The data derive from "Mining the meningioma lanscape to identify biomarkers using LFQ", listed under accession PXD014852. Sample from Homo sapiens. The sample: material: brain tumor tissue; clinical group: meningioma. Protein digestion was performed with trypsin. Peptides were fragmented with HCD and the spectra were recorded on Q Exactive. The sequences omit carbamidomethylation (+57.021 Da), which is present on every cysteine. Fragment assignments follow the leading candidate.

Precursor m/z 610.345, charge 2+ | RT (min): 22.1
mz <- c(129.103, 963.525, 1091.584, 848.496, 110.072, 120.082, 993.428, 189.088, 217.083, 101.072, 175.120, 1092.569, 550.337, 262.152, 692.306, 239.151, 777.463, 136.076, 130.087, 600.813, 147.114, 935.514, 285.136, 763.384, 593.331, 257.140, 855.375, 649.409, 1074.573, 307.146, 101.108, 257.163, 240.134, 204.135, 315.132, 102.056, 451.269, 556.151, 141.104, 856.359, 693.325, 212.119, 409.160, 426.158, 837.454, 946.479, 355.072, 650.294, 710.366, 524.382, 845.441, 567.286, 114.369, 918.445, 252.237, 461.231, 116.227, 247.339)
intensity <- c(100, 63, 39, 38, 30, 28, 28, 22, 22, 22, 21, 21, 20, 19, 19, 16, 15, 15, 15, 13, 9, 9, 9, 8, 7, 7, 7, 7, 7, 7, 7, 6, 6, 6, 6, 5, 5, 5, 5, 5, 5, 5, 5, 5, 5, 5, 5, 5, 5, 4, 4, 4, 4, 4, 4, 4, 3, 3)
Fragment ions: {"y1 +R": 175.120, "y3 +LY": 451.269, "y4 +V": 550.337, "y5 +V": 649.409, "y6 +Q": 777.463, "y7 +A": 848.496, "y8 +D": 963.525, "y9 +Q": 1091.584, "b2 +KQ": 257.163, "y9-NH3": 1074.573, "b2-H2O": 239.151, "b2-NH3": 240.134, "a1": 101.108, "int(QDA)": 315.132, "Q immonium": 101.072, "Y immonium": 136.076}
Likeliest peptide: KQDAQVVLYR (99%)
Formula: C54H90N16O16 | Explained intensity: 38% | Backbone bonds with an ion: 8 of 9 | Taxon: Homo sapiens | Peptide ends: one end was not made by the enzyme | Order taken from the database: L8-Y9